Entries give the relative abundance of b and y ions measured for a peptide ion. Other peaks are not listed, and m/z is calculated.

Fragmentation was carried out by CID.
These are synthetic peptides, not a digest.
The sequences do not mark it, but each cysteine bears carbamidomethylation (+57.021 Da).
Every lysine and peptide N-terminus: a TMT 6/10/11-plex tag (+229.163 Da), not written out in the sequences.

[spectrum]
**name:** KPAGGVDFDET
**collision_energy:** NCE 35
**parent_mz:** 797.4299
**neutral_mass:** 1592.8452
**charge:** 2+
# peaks
[435.284 2] <b5(2+)>
[484.818 6] <b6(2+)>
[542.332 74] <b7(2+)>
[587.428 27] <b1>
[615.866 10] <b8(2+)>
[673.379 100] <b9(2+)>
[737.901 53] <b10(2+)>
[755.518 3] <b3>
[812.539 1] <b4>
[869.561 1] <b5>
[968.629 3] <b6>
[1007.432 18] <y10>
[1083.656 4] <b7>
[1230.725 1] <b8>
[1345.752 1] <b9>

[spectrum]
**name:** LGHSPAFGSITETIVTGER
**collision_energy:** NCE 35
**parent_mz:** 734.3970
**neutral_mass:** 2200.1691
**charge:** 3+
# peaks
[231.619 1] <y4(2+)>
[304.162 2] <y2>
[312.687 1] <b4(2+)>
[343.254 7] <b1>
[361.183 9] <y3>
[396.732 8] <b6(2+)>
[400.276 3] <b2>
[452.740 1] <y8(2+)>
[462.231 14] <y4>
[470.266 11] <b7(2+)>
[498.777 10] <b8(2+)>
[503.264 1] <y9(2+)>
[537.335 6] <b3>
[542.293 12] <b9(2+)>
[559.806 2] <y10(2+)>
[561.299 25] <y5>
[598.835 9] <b10(2+)>
[603.322 5] <y11(2+)>
[624.367 15] <b4>
[631.833 6] <y12(2+)>
[649.359 15] <b11(2+)>
[674.383 15] <y6>
[705.367 16] <y13(2+)>
[713.880 100] <b12(2+)>
[721.419 7] <b5>
[740.886 1] <y14(2+)>
[764.404 15] <b13(2+)>
[775.431 17] <y7>
[789.412 10] <y15(2+)>
[792.457 7] <b6>
[820.946 13] <b14(2+)>
[832.928 14] <y16(2+)>
[870.480 8] <b15(2+)>
[904.473 16] <y8>
[921.004 23] <b16(2+)>
[929.968 1] <y18(2+)>
[939.525 6] <b7>
[949.515 4] <b17(2+)>
[996.546 3] <b8>
[1005.521 33] <y9>
[1014.036 7] <b18(2+)>
[1083.578 2] <b9>
[1118.605 4] <y10>
[1196.662 1] <b10>
[1205.637 3] <y11>
[1262.659 5] <y12>
[1297.710 1] <b11>
[1409.727 2] <y13>

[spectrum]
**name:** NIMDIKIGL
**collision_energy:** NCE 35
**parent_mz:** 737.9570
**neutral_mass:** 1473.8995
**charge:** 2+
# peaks
[344.213 21] <b1>
[457.297 17] <b2>
[566.354 2] <y8(2+)>
[587.357 85] <b6(2+)>
[588.338 18] <b3>
[643.899 59] <b7(2+)>
[659.465 24] <y4>
[672.410 40] <b8(2+)>
[703.365 100] <b4>
[772.549 86] <y5>
[816.449 13] <b5>
[887.576 17] <y6>
[1018.617 31] <y7>
[1131.701 16] <y8>

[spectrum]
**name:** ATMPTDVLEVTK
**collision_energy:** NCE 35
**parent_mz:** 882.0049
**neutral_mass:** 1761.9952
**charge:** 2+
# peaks
[301.207 14] <b1>
[376.276 16] <y1>
[402.255 31] <b2>
[477.323 25] <y2>
[533.295 43] <b3>
[576.392 28] <y3>
[615.861 2] <y9(2+)>
[630.348 2] <b4>
[681.381 1] <y10(2+)>
[705.434 21] <y4>
[731.396 6] <b5>
[818.518 24] <y5>
[846.423 76] <b6>
[917.587 70] <y6>
[945.491 17] <b7>
[1032.614 8] <y7>
[1058.575 13] <b8>
[1133.661 5] <y8>
[1187.618 28] <b9>
[1230.714 100] <y9>
[1286.686 16] <b10>
[1361.755 14] <y10>
[1387.734 7] <b11>
[1462.802 16] <y11>

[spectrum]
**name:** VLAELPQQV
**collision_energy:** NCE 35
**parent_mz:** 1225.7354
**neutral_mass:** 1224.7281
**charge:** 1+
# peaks
[442.323 10] <b2>
[471.256 4] <y4>
[513.360 14] <b3>
[584.340 2] <y5>
[642.402 66] <b4>
[713.383 1] <y6>
[755.486 100] <b5>
[784.420 2] <y7>
[852.539 3] <b6>
[897.504 2] <y8>
[980.598 9] <b7>
[1108.656 22] <b8>

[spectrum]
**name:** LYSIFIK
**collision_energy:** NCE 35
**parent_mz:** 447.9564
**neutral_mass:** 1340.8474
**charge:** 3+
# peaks
[245.184 2] <y2(2+)>
[318.718 28] <y3(2+)>
[375.260 7] <y4(2+)>
[376.276 64] <y1>
[418.776 20] <y5(2+)>
[489.360 56] <y2>
[506.318 18] <b2>
[593.350 21] <b3>
[636.428 100] <y3>
[706.434 20] <b4>
[853.502 1] <b5>

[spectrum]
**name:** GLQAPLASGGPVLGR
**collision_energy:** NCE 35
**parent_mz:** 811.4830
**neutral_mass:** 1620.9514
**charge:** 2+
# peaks
[287.192 11] <b1>
[328.198 1] <y7(2+)>
[345.224 2] <y3>
[400.276 20] <b2>
[528.334 65] <b3>
[541.346 6] <y5>
[598.367 8] <y6>
[599.371 57] <b4>
[655.389 9] <y7>
[696.424 5] <b5>
[742.421 15] <y8>
[880.545 17] <b7>
[926.542 4] <y10>
[967.577 9] <b8>
[1023.595 100] <y11>
[1024.599 37] <b9>
[1081.620 15] <b10>
[1094.632 39] <y12>
[1222.690 21] <y13>
[1277.741 8] <b12>
[1335.774 6] <y14>
[1390.826 4] <b13>
[1447.847 6] <b14>

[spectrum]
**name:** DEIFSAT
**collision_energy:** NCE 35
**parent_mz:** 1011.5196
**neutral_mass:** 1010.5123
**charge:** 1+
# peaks
[345.197 18] <b1>
[474.240 56] <b2>
[587.324 67] <b3>
[734.392 80] <b4>
[821.424 88] <b5>
[892.461 100] <b6>

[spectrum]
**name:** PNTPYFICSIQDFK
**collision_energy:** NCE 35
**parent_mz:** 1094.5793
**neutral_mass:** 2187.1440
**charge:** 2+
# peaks
[376.276 31] <y1>
[441.266 15] <b2>
[523.344 100] <y2>
[542.314 40] <b3>
[563.792 2] <y7(2+)>
[620.334 1] <y8(2+)>
[638.371 11] <y3>
[639.366 3] <b4>
[766.430 20] <y4>
[775.400 1] <y10(2+)>
[802.430 22] <b5>
[823.926 1] <y11(2+)>
[874.450 6] <y12(2+)>
[879.514 18] <y5>
[931.471 6] <y13(2+)>
[949.498 40] <b6>
[966.546 51] <y6>
[1062.582 77] <b7>
[1126.576 47] <y7>
[1222.613 15] <b8>
[1239.661 18] <y8>
[1309.645 18] <b9>
[1386.729 29] <y9>
[1422.729 16] <b10>
[1550.787 23] <b11>
[1646.845 93] <y11>
[1665.814 94] <b12>
[1747.893 7] <y12>
[1812.883 14] <b13>
[1861.936 7] <y13>

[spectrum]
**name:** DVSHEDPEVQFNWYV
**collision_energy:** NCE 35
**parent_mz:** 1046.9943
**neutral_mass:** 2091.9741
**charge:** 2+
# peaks
[345.197 8] <b1>
[444.266 4] <b2>
[531.298 7] <b3>
[569.764 6] <b8(2+)>
[619.299 10] <b9(2+)>
[668.357 8] <b4>
[683.328 20] <b10(2+)>
[728.340 2] <y5>
[756.862 15] <b11(2+)>
[797.399 18] <b5>
[813.883 86] <b12(2+)>
[825.365 1] <y13(2+)>
[856.399 5] <y6>
[874.899 2] <y14(2+)>
[906.923 100] <b13(2+)>
[912.426 95] <b6>
[955.467 2] <y7>
[988.455 22] <b14(2+)>
[1009.479 2] <b7>
[1138.521 16] <b8>
[1181.563 19] <y9>
[1237.590 39] <b9>
[1296.589 1] <y10>
[1365.648 20] <b10>
[1512.717 10] <b11>
[1562.691 1] <y12>
[1626.760 4] <b12>
[1649.723 1] <y13>
[1748.792 2] <y14>